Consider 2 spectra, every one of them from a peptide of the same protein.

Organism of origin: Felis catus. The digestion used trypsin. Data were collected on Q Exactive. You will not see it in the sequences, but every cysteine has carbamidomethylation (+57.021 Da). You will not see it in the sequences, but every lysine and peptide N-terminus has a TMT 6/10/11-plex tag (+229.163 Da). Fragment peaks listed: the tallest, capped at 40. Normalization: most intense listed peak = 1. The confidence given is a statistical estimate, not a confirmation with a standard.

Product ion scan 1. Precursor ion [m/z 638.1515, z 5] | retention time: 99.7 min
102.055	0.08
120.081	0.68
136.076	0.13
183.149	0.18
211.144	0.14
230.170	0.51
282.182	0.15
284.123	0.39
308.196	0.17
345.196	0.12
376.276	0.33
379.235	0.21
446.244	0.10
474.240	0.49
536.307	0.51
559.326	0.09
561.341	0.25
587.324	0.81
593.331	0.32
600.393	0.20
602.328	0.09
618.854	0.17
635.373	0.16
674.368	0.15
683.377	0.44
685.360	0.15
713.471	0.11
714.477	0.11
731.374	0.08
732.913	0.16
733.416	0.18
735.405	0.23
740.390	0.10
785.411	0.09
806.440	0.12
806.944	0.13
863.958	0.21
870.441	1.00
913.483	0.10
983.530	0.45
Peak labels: 376.276 (y1); 536.307 (y2); 635.373 (y3); 561.341 (y5^2); 618.854 (y6^2); 683.377 (y7^2); 732.913 (y8^2); 806.440 (y9^2); 863.958 (y10^2); 735.405 (y15^3); 345.196 (b1); 474.240 (b2); 587.324 (b3); 870.441 (b6); 983.530 (b7); 674.368 (y7-H2O^2); 446.244 (a2); 559.326 (a3); 183.149 (internal LP-CO); 211.144 (internal LP); 282.182 (internal LPA); 284.123 (internal PAD); 308.196 (internal LPP); 379.235 (internal PPLA); 593.331 (internal PPLAVD); 731.374 (internal EDKE); 102.055 (immonium E); 120.081 (immonium F); 230.170 (cleaved tag); 733.416 (y8^2 iso1); 806.944 (y9^2 iso1)
Ranked matches:
#1 DELPADLPPLAVDFVEDKEVCK (very high, 99%)

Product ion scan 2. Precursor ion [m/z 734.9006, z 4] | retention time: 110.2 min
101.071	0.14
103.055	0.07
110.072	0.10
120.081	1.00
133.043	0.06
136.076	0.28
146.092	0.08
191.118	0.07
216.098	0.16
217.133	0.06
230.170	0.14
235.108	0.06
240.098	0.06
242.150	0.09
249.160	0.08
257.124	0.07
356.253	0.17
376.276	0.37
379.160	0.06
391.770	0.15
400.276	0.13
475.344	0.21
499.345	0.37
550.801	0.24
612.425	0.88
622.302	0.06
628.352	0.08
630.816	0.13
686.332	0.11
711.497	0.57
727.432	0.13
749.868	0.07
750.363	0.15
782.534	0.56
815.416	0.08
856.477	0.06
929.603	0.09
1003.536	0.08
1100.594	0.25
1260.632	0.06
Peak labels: 376.276 (y1); 475.344 (y2); 727.432 (y4); 856.477 (y5); 1003.536 (y6); 1100.594 (y7); 550.801 (y7^2); 1260.632 (y8); 630.816 (y8^2); 815.416 (y11^2); 400.276 (b2); 499.345 (b3); 612.425 (b4); 711.497 (b5); 782.534 (b6); 929.603 (b7); 622.302 (y8-NH3^2); 686.332 (y9-NH3^2); 749.868 (y10-H2O^2); 750.363 (y10-NH3^2); 216.098 (internal SQ); 235.108 (internal FS); 242.150 (internal LQ); 257.124 (internal QQ); 379.160 (internal SQY); 101.071 (immonium Q); 110.072 (immonium H); 120.081 (immonium F); 133.043 (immonium C(cam)); 136.076 (immonium Y); 230.170 (cleaved tag)
Ranked matches:
#1 GLVLVAFSQYLQQCPFEDHVK (very high, 99%)

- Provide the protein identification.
  Albumin (ALB, P49064).

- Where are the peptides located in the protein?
  GLVLVAFSQYLQQCPFEDHVK (45-65), DELPADLPPLAVDFVEDKEVCK (320-341).

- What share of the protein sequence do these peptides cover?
  Together they cover 43 out of 608 residues (7%).